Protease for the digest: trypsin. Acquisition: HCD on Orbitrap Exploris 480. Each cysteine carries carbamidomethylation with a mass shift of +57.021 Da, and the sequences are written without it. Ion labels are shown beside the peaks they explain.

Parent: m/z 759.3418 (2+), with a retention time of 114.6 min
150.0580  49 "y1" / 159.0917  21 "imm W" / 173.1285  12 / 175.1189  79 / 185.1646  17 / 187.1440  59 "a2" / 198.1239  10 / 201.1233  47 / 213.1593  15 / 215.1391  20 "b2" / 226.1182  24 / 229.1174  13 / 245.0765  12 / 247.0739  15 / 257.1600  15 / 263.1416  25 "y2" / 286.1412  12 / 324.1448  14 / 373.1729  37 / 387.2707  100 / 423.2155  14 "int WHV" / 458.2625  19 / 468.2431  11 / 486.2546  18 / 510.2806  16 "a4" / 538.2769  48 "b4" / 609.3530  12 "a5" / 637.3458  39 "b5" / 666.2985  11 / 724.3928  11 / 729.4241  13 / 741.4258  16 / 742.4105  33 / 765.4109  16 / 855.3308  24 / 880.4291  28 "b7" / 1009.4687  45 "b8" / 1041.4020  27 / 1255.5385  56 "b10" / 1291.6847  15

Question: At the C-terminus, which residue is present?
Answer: Methionine, written M.

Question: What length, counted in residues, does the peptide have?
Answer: A total of 12 residues.

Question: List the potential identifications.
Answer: TLWHVQDEMDLM
Reliability: high, 99%